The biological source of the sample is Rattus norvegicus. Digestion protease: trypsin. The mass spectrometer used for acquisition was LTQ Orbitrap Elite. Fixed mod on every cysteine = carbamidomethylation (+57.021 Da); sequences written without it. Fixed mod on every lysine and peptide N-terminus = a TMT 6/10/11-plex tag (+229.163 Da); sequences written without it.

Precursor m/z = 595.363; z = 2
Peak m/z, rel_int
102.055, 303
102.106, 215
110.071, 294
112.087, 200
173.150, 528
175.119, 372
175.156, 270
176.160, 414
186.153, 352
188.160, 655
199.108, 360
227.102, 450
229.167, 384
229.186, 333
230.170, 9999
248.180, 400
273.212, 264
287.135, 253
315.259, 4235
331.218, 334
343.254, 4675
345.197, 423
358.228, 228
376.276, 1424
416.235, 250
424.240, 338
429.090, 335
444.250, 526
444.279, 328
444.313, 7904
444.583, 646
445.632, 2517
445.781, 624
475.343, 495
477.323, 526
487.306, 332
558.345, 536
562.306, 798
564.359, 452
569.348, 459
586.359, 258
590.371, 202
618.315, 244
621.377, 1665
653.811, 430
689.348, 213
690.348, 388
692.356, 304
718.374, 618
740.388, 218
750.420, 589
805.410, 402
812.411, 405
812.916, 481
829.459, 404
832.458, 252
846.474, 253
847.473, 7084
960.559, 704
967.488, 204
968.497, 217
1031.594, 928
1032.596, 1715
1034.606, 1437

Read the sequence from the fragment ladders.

Precursor: m/z 595.363; charge: 2+; neutral mass: 1188.711 Da.

Stepping through the y ions from the C-terminus, beginning from water plus a proton (19.018):
y1 376.276: +357.258 = K(+229.16)
y2 477.323: +101.047 = T
y3 564.359: +87.036 = S
y4 621.377: +57.018 = G
y5 750.420: +129.043 = E
y6 847.473: +97.053 = P
Step from the final y ion to the whole peptide (MH+): 342.25 = L/I with the terminal +229.16

The b ladder begins at 1.007 (a proton) and is read from the N-terminus:
b1 343.254: +342.247 = L/I with the terminal +229.16
b3 569.348: +226.094 = a gap (could be E + P, in either order)

Spectrum assigned to LPEGSTK (calc. 1188.712 Da). These steps cannot tell L from I.

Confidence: 99%
Peak assignments: 230.170 tag ion, 847.473 y6, 343.254 b1, 315.259 a1, 621.377 y4, 376.276 y1, 750.420 y5, 477.323 y2, 569.348 b3, 564.359 y3, 829.459 y6-H2O, 424.240 y6(2+), 102.055 E immonium, 586.359 prec-H2O(2+)